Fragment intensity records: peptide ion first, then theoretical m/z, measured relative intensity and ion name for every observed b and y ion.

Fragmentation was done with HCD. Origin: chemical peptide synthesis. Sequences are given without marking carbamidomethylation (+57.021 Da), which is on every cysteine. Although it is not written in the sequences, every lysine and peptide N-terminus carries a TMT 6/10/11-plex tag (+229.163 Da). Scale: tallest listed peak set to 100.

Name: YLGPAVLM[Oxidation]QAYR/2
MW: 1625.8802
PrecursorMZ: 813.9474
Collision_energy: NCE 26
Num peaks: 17
175.119 81 y1
338.182 5 y2
393.234 91 b1
409.219 5 y3
506.318 100 b2
537.278 10 y4
563.339 49 b3
731.429 16 b5
797.397 11 y6
830.497 37 b6
896.466 5 y7
943.581 29 b7
1064.556 29 y9
1090.617 10 b8
1121.577 56 y10
1218.675 7 b9
1234.661 38 y11

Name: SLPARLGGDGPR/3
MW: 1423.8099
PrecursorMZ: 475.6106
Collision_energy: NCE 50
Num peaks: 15
175.119 61 y1
272.172 9 y2
317.202 87 b1
329.193 100 y3
377.742 3 b5²⁺
430.286 94 b2
444.220 1 y4
462.795 1 b7²⁺
491.306 2 b8²⁺
501.242 3 y5
527.339 4 b3
548.819 13 b9²⁺
558.263 14 y6
598.376 10 b4
671.347 9 y7

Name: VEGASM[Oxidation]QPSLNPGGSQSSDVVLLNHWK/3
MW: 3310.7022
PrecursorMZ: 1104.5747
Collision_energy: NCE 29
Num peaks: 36
329.239 12 b1
350.211 10 y3²⁺
376.276 64 y1
407.232 8 y4²⁺
458.281 24 b2
463.774 5 y5²⁺
520.316 12 y6²⁺
562.355 65 y2
569.850 5 y7²⁺
586.340 27 b4
619.385 9 y8²⁺
673.372 28 b5
699.414 43 y3
720.414 5 y10²⁺
763.930 6 y11²⁺
813.457 63 y4
820.407 32 b6
827.959 3 y12²⁺
871.475 5 y13²⁺
926.541 47 y5
948.466 100 b7
977.023 69 y16²⁺
1034.045 15 y17²⁺
1039.625 50 y6
1090.587 10 y18²⁺
1132.551 16 b9
1138.693 37 y7
1182.629 19 y20²⁺
1245.635 32 b10
1352.789 14 y9
1359.678 84 b11
1439.821 13 y10
1526.853 16 y11
1654.911 5 y12
1798.965 6 y14
1953.039 17 y16